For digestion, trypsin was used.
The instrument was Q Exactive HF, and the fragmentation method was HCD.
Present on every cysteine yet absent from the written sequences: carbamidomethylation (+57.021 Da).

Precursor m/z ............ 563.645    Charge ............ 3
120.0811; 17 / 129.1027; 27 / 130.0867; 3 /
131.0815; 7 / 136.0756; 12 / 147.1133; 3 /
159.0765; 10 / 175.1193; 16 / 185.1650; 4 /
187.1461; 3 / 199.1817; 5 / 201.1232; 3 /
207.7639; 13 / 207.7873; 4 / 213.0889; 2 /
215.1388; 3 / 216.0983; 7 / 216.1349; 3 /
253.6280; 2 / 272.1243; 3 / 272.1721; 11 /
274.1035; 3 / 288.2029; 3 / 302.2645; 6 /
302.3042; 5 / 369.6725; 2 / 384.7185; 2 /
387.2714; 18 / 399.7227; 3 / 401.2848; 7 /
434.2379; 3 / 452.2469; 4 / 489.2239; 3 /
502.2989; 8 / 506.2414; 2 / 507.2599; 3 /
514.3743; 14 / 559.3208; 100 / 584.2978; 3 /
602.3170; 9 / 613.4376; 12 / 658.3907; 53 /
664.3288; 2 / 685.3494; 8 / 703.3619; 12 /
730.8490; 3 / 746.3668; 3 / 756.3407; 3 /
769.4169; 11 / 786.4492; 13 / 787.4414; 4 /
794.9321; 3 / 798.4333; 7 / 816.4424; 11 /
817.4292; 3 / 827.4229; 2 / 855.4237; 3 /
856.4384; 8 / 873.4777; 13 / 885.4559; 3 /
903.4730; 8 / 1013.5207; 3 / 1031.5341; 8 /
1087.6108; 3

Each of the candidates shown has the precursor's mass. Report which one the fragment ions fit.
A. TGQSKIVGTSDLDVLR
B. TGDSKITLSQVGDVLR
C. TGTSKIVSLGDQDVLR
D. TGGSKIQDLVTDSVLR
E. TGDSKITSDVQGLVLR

The peptide is TGDSKITLSQVGDVLR (B). Count of matched b and y ions: 7 for A, 17 for B, 5 for C, 5 for D and 9 for E.

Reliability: high
Fragment annotation: a2 131.08, b2 159.08, y1 175.12, int(IT-CO) 187.15, int(LS) 201.12, int(IT) 215.14, int(SQ) 216.10, int(SK) 216.13, int(VGD) 272.12, b3 274.10, y2 288.20, y7-H2O²⁺ 384.72, y3 387.27, b8-H2O²⁺ 399.72, b9²⁺ 452.25, y4 502.30, y5 559.32, b6-H2O 584.30, b6 602.32, y6 658.39, b7-H2O 685.35, b7 703.36, y7-NH3 769.42, y7 786.45, b8-H2O 798.43, b8 816.44, y8 873.48, b9 903.47, b10-H2O 1013.52, b10 1031.53, y10 1087.61